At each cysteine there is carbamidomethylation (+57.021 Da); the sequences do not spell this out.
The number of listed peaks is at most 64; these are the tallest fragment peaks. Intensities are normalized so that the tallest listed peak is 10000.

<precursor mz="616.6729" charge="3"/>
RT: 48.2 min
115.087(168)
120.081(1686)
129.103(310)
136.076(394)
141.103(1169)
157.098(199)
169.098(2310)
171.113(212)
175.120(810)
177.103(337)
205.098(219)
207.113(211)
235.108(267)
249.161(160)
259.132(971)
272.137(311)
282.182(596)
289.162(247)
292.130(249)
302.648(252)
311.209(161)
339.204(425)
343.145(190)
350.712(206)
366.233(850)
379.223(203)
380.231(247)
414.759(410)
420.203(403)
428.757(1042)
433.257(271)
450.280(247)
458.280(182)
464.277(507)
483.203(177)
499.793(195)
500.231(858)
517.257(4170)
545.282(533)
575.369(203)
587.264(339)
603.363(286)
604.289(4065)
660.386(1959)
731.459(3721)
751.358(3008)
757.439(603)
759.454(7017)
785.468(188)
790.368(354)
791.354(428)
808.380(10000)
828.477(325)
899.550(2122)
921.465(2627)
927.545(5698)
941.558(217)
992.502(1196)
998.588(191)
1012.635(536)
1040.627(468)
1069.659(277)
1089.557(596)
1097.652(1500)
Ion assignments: 175.120 -> y1 +R; 289.162 -> y2 +N; 420.203 -> y3 +M; 517.257 -> y4 +P; 259.132 -> y4++; 604.289 -> y5 +S; 302.648 -> y5++; 751.358 -> y6 +F; 808.380 -> y7 +G; 921.465 -> y8 +L; 992.502 -> y9 +A; 1089.557 -> y10 +P; 545.282 -> y10++; 433.257 -> b3 +YIR; 603.363 -> b5 +AV; 660.386 -> b6 +G; 759.454 -> b7 +V; 380.231 -> b7++; 428.757 -> b8++ +P; 927.545 -> b9 +A; 464.277 -> b9++; 1040.627 -> b10 +L; 1097.652 -> b11 +G; 272.137 -> y2-NH3; 500.231 -> y4-NH3; 587.264 -> y5-NH3; 790.368 -> y7-H2O; 791.354 -> y7-NH3; 249.161 -> a2; 575.369 -> a5; 731.459 -> a7; 899.550 -> a9; 1012.635 -> a10; 1069.659 -> a11; 129.103 -> VG-CO internal; 141.103 -> PA-CO internal; 157.098 -> VG internal; 169.098 -> PA internal; 171.113 -> AV internal; 177.103 -> GF-CO internal; 205.098 -> GF internal; 207.113 -> FS-CO internal; 235.108 -> FS internal; 282.182 -> PAL internal; 292.130 -> GFS internal; 339.204 -> PALG internal; 343.145 -> PMN internal; 120.081 -> immonium F; 136.076 -> immonium Y
Best hit: YIRAVGVPALGFSPMNR
Confidence: 99%
Could also be: nothing close
Formula: C84H134N24O21S
Matched intensity: 94%
Source protein: Aminoacylase-1 (ACY1, Q03154)
Location: 351-367
Neutral mass: 1846.997 Da

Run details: Sample: Homo sapiens. The peptides come from proteins digested with trypsin. Tandem mass spectra were obtained by HCD.